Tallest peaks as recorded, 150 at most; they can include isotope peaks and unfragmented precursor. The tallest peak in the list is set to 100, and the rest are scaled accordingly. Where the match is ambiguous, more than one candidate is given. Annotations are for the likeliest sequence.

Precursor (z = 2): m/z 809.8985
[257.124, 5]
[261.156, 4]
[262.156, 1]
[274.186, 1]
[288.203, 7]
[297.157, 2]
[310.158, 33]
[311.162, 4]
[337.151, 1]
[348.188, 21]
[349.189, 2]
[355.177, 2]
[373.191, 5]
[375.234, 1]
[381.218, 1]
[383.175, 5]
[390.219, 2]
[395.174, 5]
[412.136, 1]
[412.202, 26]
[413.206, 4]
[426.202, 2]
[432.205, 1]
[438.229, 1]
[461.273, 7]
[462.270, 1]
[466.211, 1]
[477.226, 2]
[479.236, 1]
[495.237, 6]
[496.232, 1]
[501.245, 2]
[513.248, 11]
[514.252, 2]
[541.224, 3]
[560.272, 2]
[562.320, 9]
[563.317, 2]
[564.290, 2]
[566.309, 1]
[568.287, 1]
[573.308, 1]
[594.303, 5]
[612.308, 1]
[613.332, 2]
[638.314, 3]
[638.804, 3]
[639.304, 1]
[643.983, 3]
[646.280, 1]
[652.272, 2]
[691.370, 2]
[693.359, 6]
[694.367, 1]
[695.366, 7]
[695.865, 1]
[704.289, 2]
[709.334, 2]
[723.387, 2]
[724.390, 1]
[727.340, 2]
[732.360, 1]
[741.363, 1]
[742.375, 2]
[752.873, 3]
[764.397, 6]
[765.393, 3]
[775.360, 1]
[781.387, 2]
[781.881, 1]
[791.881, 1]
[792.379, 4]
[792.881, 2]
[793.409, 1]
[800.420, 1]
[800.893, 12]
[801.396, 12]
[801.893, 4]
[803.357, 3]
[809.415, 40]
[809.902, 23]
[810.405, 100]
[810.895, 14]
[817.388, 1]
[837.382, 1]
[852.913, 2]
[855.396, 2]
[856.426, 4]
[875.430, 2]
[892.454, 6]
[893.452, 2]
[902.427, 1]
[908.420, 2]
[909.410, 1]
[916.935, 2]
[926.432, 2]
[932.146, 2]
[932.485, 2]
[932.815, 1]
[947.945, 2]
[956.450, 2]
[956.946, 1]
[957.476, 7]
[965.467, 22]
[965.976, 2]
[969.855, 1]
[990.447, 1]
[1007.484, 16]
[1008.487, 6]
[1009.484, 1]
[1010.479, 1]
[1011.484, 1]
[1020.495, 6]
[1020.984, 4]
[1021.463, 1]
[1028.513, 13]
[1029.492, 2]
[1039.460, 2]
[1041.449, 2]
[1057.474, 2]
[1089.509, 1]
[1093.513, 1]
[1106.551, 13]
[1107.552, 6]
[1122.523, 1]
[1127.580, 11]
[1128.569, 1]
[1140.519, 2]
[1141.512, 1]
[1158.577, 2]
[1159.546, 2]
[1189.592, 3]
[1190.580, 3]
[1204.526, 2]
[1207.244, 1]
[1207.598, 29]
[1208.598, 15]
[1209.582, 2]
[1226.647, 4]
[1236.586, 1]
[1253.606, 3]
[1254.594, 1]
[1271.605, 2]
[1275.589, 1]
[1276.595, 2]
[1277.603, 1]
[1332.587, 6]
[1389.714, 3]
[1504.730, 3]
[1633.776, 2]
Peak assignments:
y2 261.156
y3 348.188
y3 iso1 349.189
b2-NH3 395.174
b2 412.202
b2 iso1 413.206
y4 461.273
b3-H2O 495.237
b3 513.248
b3 iso1 514.252
y5 562.320
b4-H2O 594.303
b4 612.308
y6 693.359
y6 iso1 694.367
b5-H2O 709.334
b5 727.340
y7 764.397
y12++ 781.387
y12++ iso1 781.881
p-H2O++ 800.893
p-H2O++ iso1 801.396
p-H2O++ iso2 801.893
p++ 809.902
b6-H2O 837.382
b6 855.396
y8-NH3 875.430
y8 892.454
y8 iso1 893.452
b7-H2O 908.420
b7-NH3 909.410
b7 926.432
y9-NH3 990.447
y9 1007.484
y9 iso1 1008.487
y9 iso2 1009.484
y9 iso3 1010.479
a8 1029.492
b8-H2O 1039.460
b8 1057.474
y10-NH3 1089.509
y10 1106.551
y10 iso1 1107.552
b9-H2O 1140.519
y11-H2O 1189.592
y11-NH3 1190.580
y11 1207.598
y11 iso1 1208.598
b10-H2O 1253.606
b10-NH3 1254.594
b10 1271.605
Candidates, best first: {"GK(bio)TVDQAMTISNK": "strong, 90%"}
Chemical formula: C67H115N19O23S2
Precursor error: -1.9 ppm
Explained intensity: 41%
Bond coverage: 11 of 12
Precursor neutral mass: 1617.782 Da

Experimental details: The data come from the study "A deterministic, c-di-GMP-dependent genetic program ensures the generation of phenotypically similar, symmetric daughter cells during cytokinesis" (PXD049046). The sample was sourced from Myxococcus xanthus. Enzyme used for proteolysis: trypsin. Note that the data were acquired on Orbitrap Exploris 480 with HCD fragmentation.